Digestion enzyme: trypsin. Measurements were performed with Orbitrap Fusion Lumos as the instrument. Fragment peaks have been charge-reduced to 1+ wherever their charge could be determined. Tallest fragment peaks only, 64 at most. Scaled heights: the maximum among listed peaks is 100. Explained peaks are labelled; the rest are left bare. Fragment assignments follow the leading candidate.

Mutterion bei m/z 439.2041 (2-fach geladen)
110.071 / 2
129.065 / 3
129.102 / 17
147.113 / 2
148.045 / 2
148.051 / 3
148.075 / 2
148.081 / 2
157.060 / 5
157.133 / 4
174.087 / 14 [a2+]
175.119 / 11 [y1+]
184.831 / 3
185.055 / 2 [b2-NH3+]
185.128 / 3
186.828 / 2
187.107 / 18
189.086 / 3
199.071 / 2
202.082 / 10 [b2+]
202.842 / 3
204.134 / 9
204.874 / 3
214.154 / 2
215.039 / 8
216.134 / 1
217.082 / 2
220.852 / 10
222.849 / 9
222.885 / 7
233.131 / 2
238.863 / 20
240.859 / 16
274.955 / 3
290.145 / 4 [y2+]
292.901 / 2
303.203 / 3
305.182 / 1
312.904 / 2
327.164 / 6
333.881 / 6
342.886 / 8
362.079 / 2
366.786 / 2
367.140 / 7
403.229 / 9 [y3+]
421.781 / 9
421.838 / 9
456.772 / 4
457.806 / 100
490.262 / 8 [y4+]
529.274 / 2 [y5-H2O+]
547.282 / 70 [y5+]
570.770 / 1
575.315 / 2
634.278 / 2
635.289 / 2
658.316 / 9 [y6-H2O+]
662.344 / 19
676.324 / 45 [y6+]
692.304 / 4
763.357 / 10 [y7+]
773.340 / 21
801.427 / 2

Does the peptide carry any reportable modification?
Negative.

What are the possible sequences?
NSEGSLDR - near certain, 99%

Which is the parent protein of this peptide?
Ubiquitin carboxyl-terminal hydrolase 11 (USP11, P51784), residues 246 to 253.